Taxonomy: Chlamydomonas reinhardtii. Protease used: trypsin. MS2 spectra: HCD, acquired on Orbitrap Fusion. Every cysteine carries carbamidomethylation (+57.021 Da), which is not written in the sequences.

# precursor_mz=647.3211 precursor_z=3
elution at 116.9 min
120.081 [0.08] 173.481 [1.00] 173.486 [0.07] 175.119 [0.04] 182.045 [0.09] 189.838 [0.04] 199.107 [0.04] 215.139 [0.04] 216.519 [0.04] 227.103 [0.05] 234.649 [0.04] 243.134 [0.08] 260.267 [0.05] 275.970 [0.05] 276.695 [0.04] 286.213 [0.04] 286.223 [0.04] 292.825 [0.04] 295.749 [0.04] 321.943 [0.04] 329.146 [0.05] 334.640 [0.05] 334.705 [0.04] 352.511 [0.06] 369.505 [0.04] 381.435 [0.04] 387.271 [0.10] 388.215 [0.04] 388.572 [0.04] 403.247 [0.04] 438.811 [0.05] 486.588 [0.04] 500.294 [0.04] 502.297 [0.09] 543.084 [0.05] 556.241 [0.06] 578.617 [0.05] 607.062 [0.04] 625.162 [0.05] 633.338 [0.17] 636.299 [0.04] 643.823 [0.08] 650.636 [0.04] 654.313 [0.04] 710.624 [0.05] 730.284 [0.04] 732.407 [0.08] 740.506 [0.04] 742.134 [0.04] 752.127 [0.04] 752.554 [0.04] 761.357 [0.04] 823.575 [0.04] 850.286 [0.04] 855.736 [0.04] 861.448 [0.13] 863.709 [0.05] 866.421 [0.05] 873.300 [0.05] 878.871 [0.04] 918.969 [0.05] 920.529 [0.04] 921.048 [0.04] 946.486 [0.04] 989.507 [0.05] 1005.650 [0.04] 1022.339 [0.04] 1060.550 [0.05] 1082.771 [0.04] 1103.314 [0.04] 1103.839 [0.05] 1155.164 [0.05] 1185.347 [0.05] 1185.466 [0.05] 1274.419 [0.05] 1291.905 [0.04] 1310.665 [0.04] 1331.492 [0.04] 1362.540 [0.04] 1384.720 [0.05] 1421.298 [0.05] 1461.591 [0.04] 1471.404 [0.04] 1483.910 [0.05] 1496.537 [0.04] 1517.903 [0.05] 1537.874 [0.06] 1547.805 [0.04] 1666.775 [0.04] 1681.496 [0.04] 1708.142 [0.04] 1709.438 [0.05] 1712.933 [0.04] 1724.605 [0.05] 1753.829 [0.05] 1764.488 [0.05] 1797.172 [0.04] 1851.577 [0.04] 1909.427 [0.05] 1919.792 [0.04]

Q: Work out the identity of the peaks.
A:
175.119: y1
387.271: y3
502.297: y4
633.338: y5
732.407: y6
861.448: y7
989.507: y8
1060.550: y9
643.823: y11++
243.134: b2
654.313: b5
1666.775: b14
636.299: b5-H2O
215.139: a2
120.081: imm F

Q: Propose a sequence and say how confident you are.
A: IEYTFPEAQEVMDLVR (confident, 99%)

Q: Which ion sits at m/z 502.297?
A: m/z: 502.297 | Ion: y4 | Description: the last 4 residues (DLVR), charge 1+

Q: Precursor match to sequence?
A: Theory gives m/z 647.3205; the error is then +0.9 ppm.